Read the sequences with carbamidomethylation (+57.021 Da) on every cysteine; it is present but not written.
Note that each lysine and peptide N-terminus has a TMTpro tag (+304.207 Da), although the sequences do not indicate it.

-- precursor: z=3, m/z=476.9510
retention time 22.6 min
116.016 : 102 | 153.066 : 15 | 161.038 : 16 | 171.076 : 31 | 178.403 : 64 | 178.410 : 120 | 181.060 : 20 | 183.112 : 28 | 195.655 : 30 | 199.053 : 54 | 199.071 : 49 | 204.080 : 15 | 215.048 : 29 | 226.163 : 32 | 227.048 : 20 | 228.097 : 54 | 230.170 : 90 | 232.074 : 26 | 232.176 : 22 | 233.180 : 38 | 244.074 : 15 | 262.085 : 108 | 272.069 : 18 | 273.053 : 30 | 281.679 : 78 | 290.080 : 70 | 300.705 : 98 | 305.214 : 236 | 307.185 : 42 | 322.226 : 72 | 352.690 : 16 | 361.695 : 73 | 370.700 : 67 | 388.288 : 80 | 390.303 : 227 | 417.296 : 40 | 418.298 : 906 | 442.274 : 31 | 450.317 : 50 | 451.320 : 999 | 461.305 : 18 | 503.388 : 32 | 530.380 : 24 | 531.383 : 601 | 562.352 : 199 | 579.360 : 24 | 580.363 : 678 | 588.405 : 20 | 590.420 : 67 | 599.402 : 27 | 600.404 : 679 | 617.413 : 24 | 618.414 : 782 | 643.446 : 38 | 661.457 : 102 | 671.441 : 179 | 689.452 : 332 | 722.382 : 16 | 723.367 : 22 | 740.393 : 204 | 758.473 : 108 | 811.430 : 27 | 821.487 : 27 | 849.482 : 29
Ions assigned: 204.080: int(AC-CO); 226.163: y_1++; 232.074: int(AC); 262.085: int(CE-CO); 272.069: int(CE-H2O); 281.679: y_2-H2O++; 290.080: int(CE); 305.214: tag ion; 361.695: y_3-H2O++; 370.700: y_3++; 390.303: a_1; 418.298: b_1; 451.320: y_1; 503.388: a_2; 531.383: b_2; 562.352: y_2-H2O; 580.363: y_2; 590.420: a_3; 600.404: b_3-H2O; 618.414: b_3; 661.457: a_4; 671.441: b_4-H2O; 689.452: b_4; 722.382: y_3-H2O; 723.367: y_3-NH3; 740.393: y_3; 811.430: y_4; 821.487: a_5; 849.482: b_5
Call: ILSACEK - 99%
Modified residues: only the fixed ones
Elemental formula: C50[13C]14H111N11[15N]4O18S
Monoisotopic mass: 1427.8303 Da
Precursor error: +0.6 ppm
Matched intensity: 82%
Bonds covered: 6 of 6
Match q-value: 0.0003
Protein match: Coatomer subunit alpha (COPA, P53621)
Protein positions: 1144-1150
Protein's organism: Homo sapiens
Measured neutral mass: 1427.831 Da
Stretches of unproven order: none

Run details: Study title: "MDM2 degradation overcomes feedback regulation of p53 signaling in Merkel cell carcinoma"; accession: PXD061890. The sample was obtained from Homo sapiens. Proteolysis: trypsin. How were the spectra acquired? On Orbitrap Fusion Lumos, using HCD.